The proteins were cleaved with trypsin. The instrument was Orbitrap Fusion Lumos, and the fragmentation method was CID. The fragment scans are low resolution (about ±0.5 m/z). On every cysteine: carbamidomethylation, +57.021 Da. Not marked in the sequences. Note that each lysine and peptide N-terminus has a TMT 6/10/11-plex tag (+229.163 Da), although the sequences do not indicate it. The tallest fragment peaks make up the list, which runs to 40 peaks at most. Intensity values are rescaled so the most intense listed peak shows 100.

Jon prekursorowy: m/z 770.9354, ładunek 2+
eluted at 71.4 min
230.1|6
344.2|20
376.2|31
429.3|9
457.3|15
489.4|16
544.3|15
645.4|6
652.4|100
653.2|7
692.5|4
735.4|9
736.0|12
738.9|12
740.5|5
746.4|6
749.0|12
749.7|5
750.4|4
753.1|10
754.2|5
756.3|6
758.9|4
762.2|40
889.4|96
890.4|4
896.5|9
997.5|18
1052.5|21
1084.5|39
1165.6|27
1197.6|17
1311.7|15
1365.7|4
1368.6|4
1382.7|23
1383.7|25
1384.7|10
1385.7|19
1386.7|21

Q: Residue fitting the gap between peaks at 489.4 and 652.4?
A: Gap 163.0: tyrosine (Y), residue mass 163.1.

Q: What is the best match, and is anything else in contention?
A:
1. NLSTEDYIK	0.99

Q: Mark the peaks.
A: 376.2 is y1 | 489.4 is y2 | 652.4 is y3 | 896.5 is y5 | 997.5 is y6 | 1084.5 is y7 | 1197.6 is y8 | 344.2 is b1 | 457.3 is b2 | 544.3 is b3 | 645.4 is b4 | 889.4 is b6 | 1052.5 is b7 | 1165.6 is b8 | 750.4 is y4-NH3 | 756.3 is b5-H2O | 429.3 is a2 | 746.4 is a5 | 762.2 is prec-H2O^2 | 890.4 is b6 13C

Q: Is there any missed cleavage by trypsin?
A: No, none.

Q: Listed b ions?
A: b1, b2, b3, b4, b6, b7 and b8.

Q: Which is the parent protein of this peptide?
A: THO complex subunit 2 (THOC2, Q8NI27), residues 787 to 795.

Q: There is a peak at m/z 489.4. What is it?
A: For m/z 489.4, the assignment is y2: the last 2 residues (IK), charge 1+.